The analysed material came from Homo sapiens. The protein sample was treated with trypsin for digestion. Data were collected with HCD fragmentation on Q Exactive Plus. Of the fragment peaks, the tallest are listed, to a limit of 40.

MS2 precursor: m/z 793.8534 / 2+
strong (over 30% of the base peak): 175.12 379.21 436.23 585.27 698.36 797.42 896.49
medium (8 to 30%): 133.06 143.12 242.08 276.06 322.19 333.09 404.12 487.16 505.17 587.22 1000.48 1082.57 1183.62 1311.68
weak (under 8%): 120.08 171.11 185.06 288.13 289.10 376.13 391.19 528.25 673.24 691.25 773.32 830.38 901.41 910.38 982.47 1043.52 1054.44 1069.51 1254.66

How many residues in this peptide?
It contains 16 residues.

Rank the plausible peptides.
GLTGGFGSHSVC(+47.98)GGFR (prob. 90%)

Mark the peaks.
175.12: y1
322.19: y2
379.21: y3
436.23: y4
587.22: y5
773.32: y7
910.38: y8
1054.44: y10
171.11: b2
901.41: b10
1000.48: b11
982.47: b11-18
143.12: a2
120.08: immonium F

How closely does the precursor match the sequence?
The expected m/z is 793.8544, making the error -1.3 ppm.